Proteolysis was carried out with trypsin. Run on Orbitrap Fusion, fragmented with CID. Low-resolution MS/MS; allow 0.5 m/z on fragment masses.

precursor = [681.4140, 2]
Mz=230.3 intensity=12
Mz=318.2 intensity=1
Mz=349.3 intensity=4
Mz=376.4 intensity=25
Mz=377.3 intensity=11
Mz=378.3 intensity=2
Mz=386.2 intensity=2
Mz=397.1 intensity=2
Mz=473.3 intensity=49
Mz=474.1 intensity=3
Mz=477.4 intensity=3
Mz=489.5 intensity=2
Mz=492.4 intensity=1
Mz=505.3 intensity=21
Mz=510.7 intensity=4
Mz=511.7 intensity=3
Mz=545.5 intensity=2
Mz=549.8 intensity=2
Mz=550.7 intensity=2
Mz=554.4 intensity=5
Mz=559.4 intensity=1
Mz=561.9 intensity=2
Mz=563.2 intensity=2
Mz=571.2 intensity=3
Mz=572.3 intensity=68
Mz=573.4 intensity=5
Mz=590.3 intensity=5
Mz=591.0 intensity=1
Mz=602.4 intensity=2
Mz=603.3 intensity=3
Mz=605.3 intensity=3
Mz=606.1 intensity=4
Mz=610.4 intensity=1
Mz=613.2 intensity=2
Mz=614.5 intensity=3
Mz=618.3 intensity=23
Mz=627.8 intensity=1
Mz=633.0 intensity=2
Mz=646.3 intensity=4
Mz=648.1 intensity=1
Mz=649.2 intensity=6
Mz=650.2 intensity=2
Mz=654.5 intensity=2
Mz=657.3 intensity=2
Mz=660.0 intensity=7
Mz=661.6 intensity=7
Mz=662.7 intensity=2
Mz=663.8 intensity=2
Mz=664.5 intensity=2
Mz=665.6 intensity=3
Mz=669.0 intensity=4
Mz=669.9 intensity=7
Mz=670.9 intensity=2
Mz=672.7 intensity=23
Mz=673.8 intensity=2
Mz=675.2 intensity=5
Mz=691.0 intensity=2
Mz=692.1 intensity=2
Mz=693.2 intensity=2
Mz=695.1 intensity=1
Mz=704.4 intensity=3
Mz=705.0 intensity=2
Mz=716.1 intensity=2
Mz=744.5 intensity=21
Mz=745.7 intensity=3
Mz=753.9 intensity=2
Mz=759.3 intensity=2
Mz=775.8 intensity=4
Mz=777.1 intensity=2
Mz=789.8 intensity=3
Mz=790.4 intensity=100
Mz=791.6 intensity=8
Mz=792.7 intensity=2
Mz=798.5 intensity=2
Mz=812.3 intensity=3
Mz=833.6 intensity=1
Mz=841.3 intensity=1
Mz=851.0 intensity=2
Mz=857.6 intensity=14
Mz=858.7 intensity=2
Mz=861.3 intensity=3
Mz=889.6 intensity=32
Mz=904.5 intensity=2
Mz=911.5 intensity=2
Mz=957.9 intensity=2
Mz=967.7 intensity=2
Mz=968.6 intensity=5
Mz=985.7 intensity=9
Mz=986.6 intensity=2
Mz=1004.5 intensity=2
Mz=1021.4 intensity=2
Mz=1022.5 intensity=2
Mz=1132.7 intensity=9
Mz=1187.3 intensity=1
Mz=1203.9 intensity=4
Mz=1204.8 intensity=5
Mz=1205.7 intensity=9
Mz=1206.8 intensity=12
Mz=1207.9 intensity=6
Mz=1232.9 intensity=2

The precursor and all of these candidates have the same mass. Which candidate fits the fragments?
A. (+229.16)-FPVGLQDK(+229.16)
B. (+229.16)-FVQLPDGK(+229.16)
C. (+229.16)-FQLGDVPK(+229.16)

C
Compare the matched b and y ions: 7 for A, 4 for B and 12 for C.

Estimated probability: 0.99
Peak identities:
- a1, 349.3
- y1, 376.4
- y2, 473.3
- a2, 477.4
- b2, 505.3
- y3-H2O, 554.4
- y3, 572.3
- y3 isotope, 573.4
- b3, 618.3
- p-H2O^2+, 672.7
- y5, 744.5
- y5 isotope, 745.7
- b5, 790.4
- b5 isotope, 791.6
- y6, 857.6
- y6 isotope, 858.7
- b6, 889.6
- y7-H2O, 967.7
- y7, 985.7